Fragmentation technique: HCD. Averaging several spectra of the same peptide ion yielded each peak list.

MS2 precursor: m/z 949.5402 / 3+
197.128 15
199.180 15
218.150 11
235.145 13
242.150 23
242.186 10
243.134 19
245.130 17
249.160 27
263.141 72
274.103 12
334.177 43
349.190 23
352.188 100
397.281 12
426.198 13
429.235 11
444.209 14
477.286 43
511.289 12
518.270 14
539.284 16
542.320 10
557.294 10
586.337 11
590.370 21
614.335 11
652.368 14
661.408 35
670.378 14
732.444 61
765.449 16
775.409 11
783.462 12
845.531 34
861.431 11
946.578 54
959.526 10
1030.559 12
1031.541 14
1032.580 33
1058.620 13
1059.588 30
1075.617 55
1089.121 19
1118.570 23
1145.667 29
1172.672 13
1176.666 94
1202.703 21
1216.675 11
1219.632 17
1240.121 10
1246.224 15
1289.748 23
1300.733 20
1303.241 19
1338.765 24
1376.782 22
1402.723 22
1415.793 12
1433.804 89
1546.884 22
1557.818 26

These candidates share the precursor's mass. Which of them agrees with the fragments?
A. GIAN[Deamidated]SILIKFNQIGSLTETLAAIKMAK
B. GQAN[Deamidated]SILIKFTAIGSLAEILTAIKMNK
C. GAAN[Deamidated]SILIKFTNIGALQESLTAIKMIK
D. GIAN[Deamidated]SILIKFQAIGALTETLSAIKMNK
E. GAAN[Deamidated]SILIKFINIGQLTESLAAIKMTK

Choice A (GIAN[Deamidated]SILIKFNQIGSLTETLAAIKMAK). The b and y ions that match come to 27 for A, 1 for B, 0 for C, 11 for D and 1 for E.

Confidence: firm
Ion assignments:
218.150	y2
242.150	b3
242.186	internal-IK
274.103	internal-AN[Deamidated]S
349.190	y3
426.198	b5-H2O
429.235	internal-N[Deamidated]SIL
444.209	b5
477.286	y4
518.270	internal-KFNQ
539.284	b6-H2O
557.294	b6
590.370	y5
652.368	b7-H2O
661.408	y6
670.378	b7
732.444	y7
765.449	b8-H2O
783.462	b8
845.531	y8
946.578	y9
959.526	y18-H2O++
1032.580	y19++
1058.620	b10
1075.617	y10
1089.121	y20++
1145.667	y21++
1172.672	b11
1176.666	y11
1289.748	y12
1300.733	b12
1303.241	y24++
1338.765	y25++
1376.782	y13
1415.793	y14-H2O
1433.804	y14
1546.884	y15